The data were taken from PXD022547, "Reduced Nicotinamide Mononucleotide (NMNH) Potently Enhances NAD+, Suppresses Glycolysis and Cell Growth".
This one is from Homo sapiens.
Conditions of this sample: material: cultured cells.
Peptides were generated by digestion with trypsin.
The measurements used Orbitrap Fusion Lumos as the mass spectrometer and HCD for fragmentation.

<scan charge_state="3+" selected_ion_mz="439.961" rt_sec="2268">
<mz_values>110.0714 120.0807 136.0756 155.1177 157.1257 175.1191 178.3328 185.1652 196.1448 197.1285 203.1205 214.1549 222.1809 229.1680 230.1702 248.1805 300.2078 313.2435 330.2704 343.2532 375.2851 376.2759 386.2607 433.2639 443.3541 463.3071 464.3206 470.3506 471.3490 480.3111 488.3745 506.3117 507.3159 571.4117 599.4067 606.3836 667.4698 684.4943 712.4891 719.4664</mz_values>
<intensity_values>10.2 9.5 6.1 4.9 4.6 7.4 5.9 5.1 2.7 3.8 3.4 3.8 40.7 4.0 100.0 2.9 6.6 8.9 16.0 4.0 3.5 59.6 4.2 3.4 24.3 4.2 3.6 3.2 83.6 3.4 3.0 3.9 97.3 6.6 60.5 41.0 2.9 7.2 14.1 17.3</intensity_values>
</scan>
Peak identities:
230.1702	cleaved tag
300.2078	b3++
330.2704	a1
376.2759	y1
443.3541	a2
471.3490	b2
507.3159	y2
571.4117	a3
599.4067	b3
606.3836	y3
684.4943	a4
712.4891	b4
719.4664	y4
Peptide call: K(tmt)IQLVMK(tmt)
Probability correct: 0.80
Measured neutral mass: 1316.861 Da